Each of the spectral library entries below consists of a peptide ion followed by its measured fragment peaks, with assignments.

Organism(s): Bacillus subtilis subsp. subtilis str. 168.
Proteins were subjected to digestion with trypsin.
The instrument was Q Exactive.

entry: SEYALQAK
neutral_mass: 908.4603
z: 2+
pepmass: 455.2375
peaks:
  - {productMz: 101.071, i: 5, assignment: "imm Q"}
  - {productMz: 102.056, i: 8, assignment: "imm E"}
  - {productMz: 126.055, i: 31}
  - {productMz: 127.519, i: 4}
  - {productMz: 129.103, i: 12, assignment: "y1-H2O"}
  - {productMz: 130.087, i: 7, assignment: "y1-NH3"}
  - {productMz: 136.076, i: 87, assignment: "imm Y"}
  - {productMz: 140.691, i: 4}
  - {productMz: 144.066, i: 4}
  - {productMz: 147.113, i: 9, assignment: "y1"}
  - {productMz: 154.050, i: 26}
  - {productMz: 171.077, i: 21}
  - {productMz: 175.119, i: 4}
  - {productMz: 181.098, i: 6}
  - {productMz: 189.087, i: 100, assignment: "a2"}
  - {productMz: 200.138, i: 10, assignment: "y2-H2O"}
  - {productMz: 207.113, i: 5, assignment: "int. YA-CO"}
  - {productMz: 211.108, i: 31}
  - {productMz: 217.082, i: 47, assignment: "b2"}
  - {productMz: 218.150, i: 16, assignment: "y2"}
  - {productMz: 235.109, i: 12, assignment: "int. YA"}
  - {productMz: 242.149, i: 12, assignment: "int. LQ"}
  - {productMz: 275.100, i: 4}
  - {productMz: 312.992, i: 11}
  - {productMz: 313.185, i: 10}
  - {productMz: 318.860, i: 3}
  - {productMz: 328.199, i: 12, assignment: "y3-H2O"}
  - {productMz: 329.183, i: 7, assignment: "y3-NH3"}
  - {productMz: 346.211, i: 12, assignment: "y3"}
  - {productMz: 348.191, i: 7, assignment: "int. YAL"}
  - {productMz: 365.216, i: 6}
  - {productMz: 377.020, i: 4}
  - {productMz: 419.214, i: 4}
  - {productMz: 459.294, i: 23, assignment: "y4"}
  - {productMz: 477.174, i: 4}
  - {productMz: 530.333, i: 29, assignment: "y5"}
  - {productMz: 618.322, i: 6}
  - {productMz: 693.393, i: 48, assignment: "y6"}
Est. probability: 99%